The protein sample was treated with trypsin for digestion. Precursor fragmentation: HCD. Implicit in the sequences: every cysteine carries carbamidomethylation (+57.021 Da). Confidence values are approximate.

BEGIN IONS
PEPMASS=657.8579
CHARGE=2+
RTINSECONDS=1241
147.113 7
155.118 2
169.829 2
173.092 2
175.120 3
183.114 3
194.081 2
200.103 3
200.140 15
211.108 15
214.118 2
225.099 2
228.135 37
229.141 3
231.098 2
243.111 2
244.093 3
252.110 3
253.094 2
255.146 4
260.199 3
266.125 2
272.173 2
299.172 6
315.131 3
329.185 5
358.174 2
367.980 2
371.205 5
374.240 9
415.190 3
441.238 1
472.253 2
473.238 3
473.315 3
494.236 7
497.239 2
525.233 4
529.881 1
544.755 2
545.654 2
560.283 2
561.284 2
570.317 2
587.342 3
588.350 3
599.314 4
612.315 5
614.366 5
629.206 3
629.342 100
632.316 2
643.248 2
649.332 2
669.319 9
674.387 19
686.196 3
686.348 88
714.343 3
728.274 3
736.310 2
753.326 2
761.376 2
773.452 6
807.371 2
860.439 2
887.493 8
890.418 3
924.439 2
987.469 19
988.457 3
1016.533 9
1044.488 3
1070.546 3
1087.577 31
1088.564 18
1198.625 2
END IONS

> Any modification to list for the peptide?
No.

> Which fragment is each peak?
147.113 (y1), 200.140 (a2), 211.108 (b2-NH3), 228.135 (b2), 229.141 (b2 13C), 260.199 (y2), 299.172 (b3), 315.131 (int(AEN)), 329.185 (y6-NH3 2+), 374.240 (y3), 473.315 (y4), 525.233 (b5-NH3), 570.317 (y5-NH3), 587.342 (y5), 599.314 (y11-H2O 2+), 649.332 (prec-NH3 2+), 674.387 (y6), 773.452 (y7), 887.493 (y8), 924.439 (b9-NH3), 1016.533 (y9), 1070.546 (y10-NH3), 1087.577 (y10), 1198.625 (y11-NH3)

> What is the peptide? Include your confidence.
VQAENVSNVNLK
Reliability: 99%

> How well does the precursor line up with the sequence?
The computed m/z is 657.8542; the error is therefore +5.6 ppm.